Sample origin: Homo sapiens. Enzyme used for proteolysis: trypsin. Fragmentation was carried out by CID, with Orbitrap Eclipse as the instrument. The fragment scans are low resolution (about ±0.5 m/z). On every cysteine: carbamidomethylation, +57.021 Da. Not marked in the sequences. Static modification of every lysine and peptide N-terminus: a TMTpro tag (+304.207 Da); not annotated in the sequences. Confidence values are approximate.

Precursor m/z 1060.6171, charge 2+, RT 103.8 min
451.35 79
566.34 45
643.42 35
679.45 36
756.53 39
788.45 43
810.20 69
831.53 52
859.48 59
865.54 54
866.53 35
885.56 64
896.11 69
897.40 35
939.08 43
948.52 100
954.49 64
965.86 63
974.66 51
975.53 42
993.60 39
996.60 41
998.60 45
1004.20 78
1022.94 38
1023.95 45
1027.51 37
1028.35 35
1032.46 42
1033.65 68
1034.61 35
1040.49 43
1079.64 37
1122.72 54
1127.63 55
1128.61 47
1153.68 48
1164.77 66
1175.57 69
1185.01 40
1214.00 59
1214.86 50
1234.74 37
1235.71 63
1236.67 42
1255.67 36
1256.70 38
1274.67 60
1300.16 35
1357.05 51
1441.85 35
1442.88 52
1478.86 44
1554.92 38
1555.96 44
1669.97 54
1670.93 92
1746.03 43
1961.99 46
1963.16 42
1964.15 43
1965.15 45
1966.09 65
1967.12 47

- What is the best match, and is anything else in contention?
  1) AGPILELEQWIDK - 0.99

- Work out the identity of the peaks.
  451.35,y_1
566.34,y_2
679.45,y_3
865.54,y_4
993.60,y_5
1122.72,y_6
1235.71,y_7
643.42,b_4
756.53,b_5
885.56,b_6
998.60,b_7
1127.63,b_8
1255.67,b_9
1441.85,b_10
1554.92,b_11
1669.97,b_12
866.53,y_4 isotope
1128.61,b_8 isotope
1236.67,y_7 isotope
1555.96,b_11 isotope

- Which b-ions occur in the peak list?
  b4, b5, b6, b7, b8, b9, b10, b11 and b12.

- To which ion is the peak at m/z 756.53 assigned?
  The annotation at m/z 756.53 is b_5, which stands for the first 5 residues (AGPIL), charge 1+.

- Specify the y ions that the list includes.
  y1, y2, y3, y4, y5, y6 and y7.

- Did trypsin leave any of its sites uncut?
  No, none.